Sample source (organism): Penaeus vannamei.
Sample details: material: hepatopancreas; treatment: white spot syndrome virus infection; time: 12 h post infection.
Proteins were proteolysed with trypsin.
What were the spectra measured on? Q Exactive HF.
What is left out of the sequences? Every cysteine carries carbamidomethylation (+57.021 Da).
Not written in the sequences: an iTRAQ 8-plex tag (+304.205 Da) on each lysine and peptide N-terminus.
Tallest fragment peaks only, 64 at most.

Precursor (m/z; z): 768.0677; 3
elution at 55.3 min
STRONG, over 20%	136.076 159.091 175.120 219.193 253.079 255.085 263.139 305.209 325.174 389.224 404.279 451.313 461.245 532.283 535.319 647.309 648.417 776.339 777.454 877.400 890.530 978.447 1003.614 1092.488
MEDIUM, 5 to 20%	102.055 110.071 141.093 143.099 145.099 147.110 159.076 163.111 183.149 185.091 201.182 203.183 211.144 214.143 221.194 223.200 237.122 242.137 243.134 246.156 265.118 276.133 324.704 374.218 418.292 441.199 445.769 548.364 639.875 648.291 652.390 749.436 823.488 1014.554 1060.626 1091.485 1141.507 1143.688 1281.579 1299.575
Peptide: VMIELLGTYTTEN(deam)ASQAR (prob. 0.99)
Elemental formula: C92[13C]7H164N25[15N]O34S
Calculated mass: 2301.1829 Da
Intensity explained: 54%
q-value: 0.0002
Source protein: Eukaryotic translation initiation factor 3 subunit M (C7M84_014514, A0A3R7QHA0)
Position in protein: 189-206
Species: Penaeus vannamei
Observed mass: 2301.181 Da
Peak assignments:
Imm-E: 102.06
Imm-Y: 136.08
GT internal: 159.08
y1: 175.12
TY-CO internal: 237.12
IE internal: 243.13
y2: 246.16
TY internal: 265.12
y3: 374.22
b1: 404.28
y4: 461.25
y5: 532.28
b2: 535.32
y6: 647.31
b4: 777.45
y8: 877.40
b5: 890.53
y9: 978.45
b6: 1003.61
b7: 1060.63
y10: 1141.51
b8-H2O: 1143.69
y12-H2O: 1281.58
y12: 1299.58